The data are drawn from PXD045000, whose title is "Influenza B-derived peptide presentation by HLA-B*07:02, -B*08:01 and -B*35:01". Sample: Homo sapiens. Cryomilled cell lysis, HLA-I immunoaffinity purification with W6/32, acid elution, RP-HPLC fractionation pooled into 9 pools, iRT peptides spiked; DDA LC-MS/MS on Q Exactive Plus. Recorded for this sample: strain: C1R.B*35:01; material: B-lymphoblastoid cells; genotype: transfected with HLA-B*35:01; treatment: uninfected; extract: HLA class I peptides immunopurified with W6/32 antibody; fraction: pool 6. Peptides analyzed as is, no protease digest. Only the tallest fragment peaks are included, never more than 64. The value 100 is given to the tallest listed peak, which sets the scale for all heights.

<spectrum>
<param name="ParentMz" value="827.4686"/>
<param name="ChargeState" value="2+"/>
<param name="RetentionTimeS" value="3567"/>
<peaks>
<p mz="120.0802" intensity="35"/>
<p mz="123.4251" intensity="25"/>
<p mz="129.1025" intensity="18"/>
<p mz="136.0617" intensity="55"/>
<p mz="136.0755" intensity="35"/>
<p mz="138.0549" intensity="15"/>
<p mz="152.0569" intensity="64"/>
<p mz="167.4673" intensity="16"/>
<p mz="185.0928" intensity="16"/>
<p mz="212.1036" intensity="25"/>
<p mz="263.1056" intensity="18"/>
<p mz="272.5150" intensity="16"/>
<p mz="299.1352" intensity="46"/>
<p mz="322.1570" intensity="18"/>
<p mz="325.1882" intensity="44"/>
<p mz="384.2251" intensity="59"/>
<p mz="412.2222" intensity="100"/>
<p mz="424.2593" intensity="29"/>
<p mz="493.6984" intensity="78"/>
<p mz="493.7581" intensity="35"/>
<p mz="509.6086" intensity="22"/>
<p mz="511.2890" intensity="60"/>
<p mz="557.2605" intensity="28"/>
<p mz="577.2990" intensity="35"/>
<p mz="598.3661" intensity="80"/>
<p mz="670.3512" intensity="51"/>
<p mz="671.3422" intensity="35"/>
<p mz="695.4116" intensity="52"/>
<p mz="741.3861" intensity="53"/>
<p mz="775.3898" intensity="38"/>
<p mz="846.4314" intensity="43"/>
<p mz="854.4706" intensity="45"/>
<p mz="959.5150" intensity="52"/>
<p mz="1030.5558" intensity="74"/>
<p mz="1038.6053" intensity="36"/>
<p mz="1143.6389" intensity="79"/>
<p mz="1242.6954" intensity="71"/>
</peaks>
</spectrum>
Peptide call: SPNIVIALAGNKADLAS [0.99]
Mods: none | Chemical formula: C72H124N20O24 | Theoretical neutral mass: 1652.9097 Da | Matched intensity: 48% | Backbone bonds with an ion: 8 of 16 | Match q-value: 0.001 | Protein's organism: Homo sapiens | Residues whose order the peaks leave open: S1-P2, G10-S17
Labelled peaks: b2+ at 185.0928; b3+ at 299.1352; PNI internal at 325.1882; a4+ at 384.2251; b4+ at 412.2222; PNIV internal at 424.2593; b5+ at 511.2890; b7+ at 695.4116; y8+ at 775.3898; y9+ at 846.4314; y10+ at 959.5150; y11+ at 1030.5558; y12+ at 1143.6389; y13+ at 1242.6954